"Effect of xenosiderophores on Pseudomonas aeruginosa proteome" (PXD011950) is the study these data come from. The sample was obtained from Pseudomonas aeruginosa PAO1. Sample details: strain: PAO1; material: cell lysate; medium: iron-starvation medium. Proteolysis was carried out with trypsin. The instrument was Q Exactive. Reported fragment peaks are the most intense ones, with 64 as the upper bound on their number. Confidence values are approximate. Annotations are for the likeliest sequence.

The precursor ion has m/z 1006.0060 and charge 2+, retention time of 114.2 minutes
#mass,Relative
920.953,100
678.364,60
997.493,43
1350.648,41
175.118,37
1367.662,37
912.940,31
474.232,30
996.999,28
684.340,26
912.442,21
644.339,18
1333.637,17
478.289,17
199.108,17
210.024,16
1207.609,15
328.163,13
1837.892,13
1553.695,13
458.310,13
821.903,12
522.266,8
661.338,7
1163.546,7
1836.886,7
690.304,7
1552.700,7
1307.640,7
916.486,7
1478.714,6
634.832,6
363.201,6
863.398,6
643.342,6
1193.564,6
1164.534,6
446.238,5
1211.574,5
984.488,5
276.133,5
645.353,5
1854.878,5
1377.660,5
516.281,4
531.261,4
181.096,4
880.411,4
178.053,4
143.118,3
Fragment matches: 143.118 (a_2); 175.118 (y_1); 181.096 (int(PT-H2O)); 199.108 (int(PT)); 276.133 (int(FQ)); 474.232 (int(PTFQ)); 478.289 (y_3); 516.281 (b_5); 644.339 (b_6); 661.338 (y_5-NH3); 678.364 (y_5); 684.340 (y_11 2+); 690.304 (int(PYNLSD)); 821.903 (y_13 2+); 863.398 (y_7-NH3); 880.411 (y_7); 912.442 (y_15-NH3 2+); 912.940 (y_15-NH3 2+ 13C); 920.953 (y_15 2+); 996.999 (prec-H2O 2+); 997.493 (prec-NH3 2+); 1333.637 (b_12); 1350.648 (y_11-NH3); 1367.662 (y_11); 1478.714 (y_12-NH3); 1836.886 (b_16); 1837.892 (b_16 13C)
Potential peptides:
* GIPTFQPYNLSDAEFRR [0.99]
Modifications: none; Monoisotopic mass: 2009.9959 Da; Precursor mass error: +0.8 ppm; Matched intensity: 78%; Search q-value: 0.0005; Measured neutral mass: 2009.997 Da; Residues whose order the peaks leave open: G1-I2, P3-T4, P7-L10, S11-D12, A13-E14, F15-R16